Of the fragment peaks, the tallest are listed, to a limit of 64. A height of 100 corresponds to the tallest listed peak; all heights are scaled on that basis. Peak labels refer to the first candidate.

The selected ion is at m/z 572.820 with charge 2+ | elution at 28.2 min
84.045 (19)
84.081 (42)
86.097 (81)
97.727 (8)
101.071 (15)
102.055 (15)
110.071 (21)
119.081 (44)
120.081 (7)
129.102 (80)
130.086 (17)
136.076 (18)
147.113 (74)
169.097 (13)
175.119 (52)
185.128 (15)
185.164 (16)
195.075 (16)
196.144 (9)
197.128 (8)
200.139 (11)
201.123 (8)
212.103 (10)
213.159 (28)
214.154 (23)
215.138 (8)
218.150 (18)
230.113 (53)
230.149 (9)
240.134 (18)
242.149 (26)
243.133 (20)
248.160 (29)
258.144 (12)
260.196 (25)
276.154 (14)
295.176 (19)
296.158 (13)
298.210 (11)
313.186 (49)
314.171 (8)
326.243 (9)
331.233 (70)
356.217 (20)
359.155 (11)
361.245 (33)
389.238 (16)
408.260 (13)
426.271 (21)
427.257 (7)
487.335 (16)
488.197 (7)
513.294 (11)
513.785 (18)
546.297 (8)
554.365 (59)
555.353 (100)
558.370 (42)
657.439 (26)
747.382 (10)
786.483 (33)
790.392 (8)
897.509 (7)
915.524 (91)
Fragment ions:
| m/z | ion |
|---|---|
| 175.119 | y1 |
| 487.335 | y4 |
| 558.370 | y5 |
| 657.439 | y6 |
| 786.483 | y7 |
| 915.524 | y8 |
| 230.113 | b2 |
| 359.155 | b3 |
| 488.197 | b4 |
| 897.509 | y8-H2O |
| 513.294 | y9-H2O 2+ |
| 513.785 | y9-NH3 2+ |
| 212.103 | b2-H2O |
| 242.149 | internal VAA |
| 84.045 | imm. E-H2O |
| 84.081 | imm. K-NH3 |
| 86.097 | imm. L/I |
| 101.071 | imm. Q |
| 102.055 | imm. E |
Peptide call: TQEEVAALKR, confident
Modified residues: none
Molecular formula: C48H85N15O17
Calculated mass: 1143.6248 Da
Explained intensity: 35%
Cleavages seen: 6 of 9
Species: Mus musculus

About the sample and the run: Sample source (organism): Mus musculus. Sample details: material: whole brain; genotype: microglia-specific Grb2 knockout (Cx3cr1-Cre Grb2 fl/fl); health: hydrocephalus. The peptides result from digestion with trypsin. Spectra from Q Exactive Plus, fragmentation method HCD.